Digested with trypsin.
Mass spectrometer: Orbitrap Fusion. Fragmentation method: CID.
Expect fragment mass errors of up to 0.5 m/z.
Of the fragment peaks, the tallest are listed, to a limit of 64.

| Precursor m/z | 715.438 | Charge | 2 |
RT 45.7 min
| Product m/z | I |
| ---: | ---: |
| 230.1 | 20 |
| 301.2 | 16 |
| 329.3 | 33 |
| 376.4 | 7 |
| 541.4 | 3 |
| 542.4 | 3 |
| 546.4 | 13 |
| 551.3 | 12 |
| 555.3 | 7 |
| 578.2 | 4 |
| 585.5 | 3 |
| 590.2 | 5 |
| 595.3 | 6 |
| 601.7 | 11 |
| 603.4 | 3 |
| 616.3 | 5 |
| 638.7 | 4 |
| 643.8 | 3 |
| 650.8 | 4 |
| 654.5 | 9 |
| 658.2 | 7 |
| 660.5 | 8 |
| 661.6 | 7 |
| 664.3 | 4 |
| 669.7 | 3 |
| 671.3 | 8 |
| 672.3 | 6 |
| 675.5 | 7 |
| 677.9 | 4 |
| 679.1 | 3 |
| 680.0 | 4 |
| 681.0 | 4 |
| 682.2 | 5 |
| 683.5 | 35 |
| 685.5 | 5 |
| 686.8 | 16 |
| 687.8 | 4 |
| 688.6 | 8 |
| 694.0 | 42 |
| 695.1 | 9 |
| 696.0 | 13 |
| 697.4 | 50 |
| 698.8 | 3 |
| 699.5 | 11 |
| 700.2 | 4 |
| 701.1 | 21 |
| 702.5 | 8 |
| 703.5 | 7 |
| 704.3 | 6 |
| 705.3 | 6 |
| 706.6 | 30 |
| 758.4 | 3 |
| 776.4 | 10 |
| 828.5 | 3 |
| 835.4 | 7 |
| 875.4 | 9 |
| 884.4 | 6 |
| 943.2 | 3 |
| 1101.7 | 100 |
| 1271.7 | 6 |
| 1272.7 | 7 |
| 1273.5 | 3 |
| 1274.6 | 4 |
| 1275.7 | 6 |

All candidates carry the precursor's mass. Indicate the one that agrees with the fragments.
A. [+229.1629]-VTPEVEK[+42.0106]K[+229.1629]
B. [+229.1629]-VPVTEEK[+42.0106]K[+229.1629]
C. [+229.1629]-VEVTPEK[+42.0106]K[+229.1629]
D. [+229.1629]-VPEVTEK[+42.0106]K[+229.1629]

Result: D, [+229.1629]-VPEVTEK[+42.0106]K[+229.1629]. The number of matched b and y ions is 7 for A, 7 for B, 8 for C and 11 for D.

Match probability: 99%
Ions assigned:
m/z 301.2: a(1)
m/z 329.3: b(1)
m/z 376.4: y(1)
m/z 546.4: y(2)
m/z 551.3: y(7)^2
m/z 555.3: b(3)
m/z 654.5: b(4)
m/z 675.5: y(3)
m/z 706.6: precursor-H2O^2
m/z 758.4: y(4)-H2O
m/z 776.4: y(4)
m/z 875.4: y(5)
m/z 884.4: b(6)
m/z 1101.7: y(7)